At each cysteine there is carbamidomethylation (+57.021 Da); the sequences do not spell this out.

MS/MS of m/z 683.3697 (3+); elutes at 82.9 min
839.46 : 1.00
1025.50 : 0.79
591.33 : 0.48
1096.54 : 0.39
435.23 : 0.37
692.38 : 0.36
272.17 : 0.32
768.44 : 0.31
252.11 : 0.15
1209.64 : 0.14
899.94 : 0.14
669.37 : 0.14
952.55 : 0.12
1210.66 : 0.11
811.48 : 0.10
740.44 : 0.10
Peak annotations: y2 272.17, y3 435.23, y5 591.33, y6 692.38, y9 1025.50, y10 1096.54, b7 669.37, b8 768.44, b9 839.46, b10 952.55, b13 1209.64, a8 740.44, a9 811.48
Possible identities:
#1 TRVPAGSVALAGEFTGVYPR (99%)
Formula: C92H146N26O27
Error: +1.1 ppm
Intensity explained: 92%
Backbone bonds with an ion: 10 of 19
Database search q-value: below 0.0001
Order not shown by the fragments: T1-S7, G12-E13, G16-V17, P19-R20

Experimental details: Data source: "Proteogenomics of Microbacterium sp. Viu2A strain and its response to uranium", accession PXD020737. The sample under study is from Microbacterium sp. Recorded for this sample: strain: Viu2A. The digesting enzyme was trypsin. The instrument was Q Exactive HF.